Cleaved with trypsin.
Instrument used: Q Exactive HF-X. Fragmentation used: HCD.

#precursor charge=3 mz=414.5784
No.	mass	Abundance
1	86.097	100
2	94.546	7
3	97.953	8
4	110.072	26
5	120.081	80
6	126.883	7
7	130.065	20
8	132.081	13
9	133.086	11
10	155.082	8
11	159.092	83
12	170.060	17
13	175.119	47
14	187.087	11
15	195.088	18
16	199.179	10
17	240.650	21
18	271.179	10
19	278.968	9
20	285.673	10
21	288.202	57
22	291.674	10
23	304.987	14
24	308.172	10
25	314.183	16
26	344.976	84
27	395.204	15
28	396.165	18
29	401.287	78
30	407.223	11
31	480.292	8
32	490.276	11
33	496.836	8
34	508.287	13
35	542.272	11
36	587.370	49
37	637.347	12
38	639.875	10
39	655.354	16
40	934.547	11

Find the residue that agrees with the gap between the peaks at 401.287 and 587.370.
The peaks are 186.083 apart, matching tryptophan (W) with residue mass 186.079.

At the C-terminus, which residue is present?
Arginine, i.e. R.

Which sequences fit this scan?
1. IGHSLFWLLR (prob. 99%)

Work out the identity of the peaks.
y1 175.119, y2 288.202, y3 401.287, y4 587.370, y7 934.547, b3 308.172, b4 395.204, b5 508.287, b6 655.354, y2-NH3 271.179, y4-NH3++ 285.673, b5-H2O 490.276, b6-H2O 637.347, a5 480.292, internal GH 195.088, immonium L/I 86.097, immonium H 110.072, immonium F 120.081, immonium W 159.092

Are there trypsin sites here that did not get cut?
Zero.

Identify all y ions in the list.
y1, y2, y3, y4 and y7.